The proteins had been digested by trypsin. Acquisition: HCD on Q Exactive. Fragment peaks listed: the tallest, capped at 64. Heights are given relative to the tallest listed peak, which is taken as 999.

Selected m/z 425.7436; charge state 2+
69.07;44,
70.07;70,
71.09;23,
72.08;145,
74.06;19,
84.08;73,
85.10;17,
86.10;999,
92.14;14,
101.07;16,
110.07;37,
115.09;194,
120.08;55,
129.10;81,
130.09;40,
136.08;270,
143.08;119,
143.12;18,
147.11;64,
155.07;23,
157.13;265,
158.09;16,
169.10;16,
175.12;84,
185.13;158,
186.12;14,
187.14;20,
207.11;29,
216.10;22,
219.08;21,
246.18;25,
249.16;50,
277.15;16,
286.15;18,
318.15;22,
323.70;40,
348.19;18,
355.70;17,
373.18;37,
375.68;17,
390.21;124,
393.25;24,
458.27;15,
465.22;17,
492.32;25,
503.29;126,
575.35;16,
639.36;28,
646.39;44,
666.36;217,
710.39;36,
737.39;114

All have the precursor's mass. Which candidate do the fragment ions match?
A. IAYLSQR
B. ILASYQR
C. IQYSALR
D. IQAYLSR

Answer: A

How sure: near certain
Peak assignments: 86.10 Imm-L/I, 101.07 Imm-Q, 136.08 Imm-Y, 157.13 a(2), 158.09 y(1)-NH3, 175.12 y(1), 185.13 b(2), 216.10 int(SQ), 249.16 int(YL-CO), 277.15 int(YL), 286.15 y(2)-NH3, 348.19 b(3), 373.18 y(3)-NH3, 390.21 y(3), 503.29 y(4), 666.36 y(5), 737.39 y(6)
Looks chimeric with: AAAM(+15.99)VFVK, 2+, precursor 426.74. Ions: 143.08 b(2), 147.11 y(1), 246.18 y(2), 393.25 y(3), 492.32 y(4), 639.36 y(5), 710.39 y(6)